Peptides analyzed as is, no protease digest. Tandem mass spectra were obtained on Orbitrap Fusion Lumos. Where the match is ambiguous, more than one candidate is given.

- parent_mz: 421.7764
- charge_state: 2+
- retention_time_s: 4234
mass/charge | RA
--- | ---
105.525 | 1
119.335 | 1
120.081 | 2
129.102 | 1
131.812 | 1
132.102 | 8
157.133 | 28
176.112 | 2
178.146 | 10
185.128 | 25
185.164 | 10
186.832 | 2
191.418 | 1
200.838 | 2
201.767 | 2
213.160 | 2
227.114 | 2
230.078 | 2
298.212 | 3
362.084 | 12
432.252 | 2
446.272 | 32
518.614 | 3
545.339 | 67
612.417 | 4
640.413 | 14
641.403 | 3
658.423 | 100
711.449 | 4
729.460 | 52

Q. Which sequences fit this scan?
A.
1. LALVSRAL, highly likely, 90%
2. IAIVLGRT, less likely, 10%

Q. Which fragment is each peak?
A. y1 = 132.10, y4 = 446.27, y5 = 545.34, y6 = 658.42, y7 = 729.46, b2 = 185.13, b3 = 298.21, b6 = 640.41, b7 = 711.45, y6-NH3 = 641.40, a2 = 157.13, a6 = 612.42, internal LV-CO = 185.16, internal LV = 213.16

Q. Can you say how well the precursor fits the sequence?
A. Calc. m/z 421.7765, error -0.3 ppm.

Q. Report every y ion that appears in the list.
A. y1, y4, y5, y6 and y7.

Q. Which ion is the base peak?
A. Ion: y6. m/z: 658.423. Corresponds to the last 6 residues (LVSRAL), charge 1+.